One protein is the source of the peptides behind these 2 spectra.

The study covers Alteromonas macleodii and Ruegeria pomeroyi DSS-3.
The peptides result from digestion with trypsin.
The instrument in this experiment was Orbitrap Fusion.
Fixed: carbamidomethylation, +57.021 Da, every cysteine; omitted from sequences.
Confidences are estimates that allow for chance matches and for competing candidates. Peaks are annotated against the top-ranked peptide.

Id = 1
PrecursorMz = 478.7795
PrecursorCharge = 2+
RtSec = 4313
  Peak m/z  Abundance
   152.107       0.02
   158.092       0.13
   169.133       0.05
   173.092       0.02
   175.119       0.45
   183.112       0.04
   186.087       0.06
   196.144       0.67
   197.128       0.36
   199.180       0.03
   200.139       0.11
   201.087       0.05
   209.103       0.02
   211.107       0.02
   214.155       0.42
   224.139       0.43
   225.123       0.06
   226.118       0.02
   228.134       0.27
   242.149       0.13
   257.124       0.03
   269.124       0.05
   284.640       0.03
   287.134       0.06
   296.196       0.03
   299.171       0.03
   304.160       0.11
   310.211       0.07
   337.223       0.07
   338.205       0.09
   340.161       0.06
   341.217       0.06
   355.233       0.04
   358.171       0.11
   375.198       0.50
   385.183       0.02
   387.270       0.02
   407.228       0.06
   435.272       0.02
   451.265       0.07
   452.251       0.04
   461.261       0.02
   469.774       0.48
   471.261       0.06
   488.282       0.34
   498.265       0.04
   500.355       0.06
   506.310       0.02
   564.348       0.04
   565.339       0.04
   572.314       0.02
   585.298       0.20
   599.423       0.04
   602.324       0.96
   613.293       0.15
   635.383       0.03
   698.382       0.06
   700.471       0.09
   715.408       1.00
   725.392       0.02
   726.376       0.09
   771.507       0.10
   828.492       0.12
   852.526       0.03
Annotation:
y6: 715.408
y5: 602.324
y3: 375.198
precursor-H2O^2: 469.774
y1: 175.119
b2-H2O: 224.139
a2: 214.155
y4: 488.282
int IN: 228.134
y5-NH3: 585.298
y1-NH3: 158.092
b2: 242.149
y7: 828.492
y3-NH3: 358.171
y2: 304.160
int IN-CO: 200.139
b3-NH3: 338.205
b4-H2O: 451.265
b3-H2O: 337.223
y2-NH3: 287.134
b2-NH3: 225.123
int LIN: 341.217
y6-NH3: 698.382
int AE: 201.087
b3: 355.233
b4-NH3: 452.251
b5-H2O: 564.348
b5-NH3: 565.339
int NIA: 299.171
b6-H2O: 635.383
int AE-CO: 173.092
Best hit: QLINIAER
Certainty: very strong
Not ruled out: none found

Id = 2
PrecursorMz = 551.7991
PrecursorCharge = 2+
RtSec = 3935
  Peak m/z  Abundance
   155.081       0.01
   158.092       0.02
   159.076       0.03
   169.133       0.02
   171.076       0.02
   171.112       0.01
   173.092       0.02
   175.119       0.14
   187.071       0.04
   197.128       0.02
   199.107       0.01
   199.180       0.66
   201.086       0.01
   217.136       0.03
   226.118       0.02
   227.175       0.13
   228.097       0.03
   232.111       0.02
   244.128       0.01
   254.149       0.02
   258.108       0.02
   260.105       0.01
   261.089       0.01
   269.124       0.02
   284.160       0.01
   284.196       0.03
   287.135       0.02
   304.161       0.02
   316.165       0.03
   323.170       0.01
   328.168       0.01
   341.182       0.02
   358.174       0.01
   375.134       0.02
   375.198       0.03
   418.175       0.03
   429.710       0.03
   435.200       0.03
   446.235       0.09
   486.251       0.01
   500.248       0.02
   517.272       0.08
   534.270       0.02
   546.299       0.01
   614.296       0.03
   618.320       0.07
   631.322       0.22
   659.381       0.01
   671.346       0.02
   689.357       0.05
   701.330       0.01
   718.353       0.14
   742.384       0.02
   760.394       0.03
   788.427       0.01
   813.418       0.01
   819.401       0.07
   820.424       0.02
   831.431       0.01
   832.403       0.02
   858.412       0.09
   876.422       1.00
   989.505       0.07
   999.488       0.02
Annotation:
y8: 876.422
a2: 199.180
y5: 631.322
y6: 718.353
y1: 175.119
b2: 227.175
y8-H2O: 858.412
y7: 819.401
y9: 989.505
y5^2: 316.165
int GT: 159.076
y3: 435.200
y3-NH3: 418.175
y5-NH3: 614.296
b3: 284.196
y8-H2O^2: 429.710
y2: 304.161
y4: 534.270
y2-NH3: 287.135
int PV: 197.128
int PV-CO: 169.133
y1-NH3: 158.092
int ME: 261.089
y9-H2O^2: 486.251
int IG: 171.112
int SPV: 284.160
y6-NH3: 701.330
int PVM: 328.168
Best hit: LIGTSPVMER
Certainty: very strong
Not ruled out: none found
Probable co-eluting peptide: ADSTCVDAAAATAAAER (3+), giving b2 187.071, y3 375.198, y4 446.235, y5 517.272, y6 618.320, y7 689.357, y8 760.394, y9 831.431

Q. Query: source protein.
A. C4-dicarboxylate transport transcriptional regulatory protein DctD (dctD-1, Q5LS76, Ruegeria pomeroyi).

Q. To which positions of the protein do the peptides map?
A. LIGTSPVMER (146-155), QLINIAER (351-358).

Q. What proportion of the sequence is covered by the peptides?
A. 4% of the sequence (18 out of 444 residues).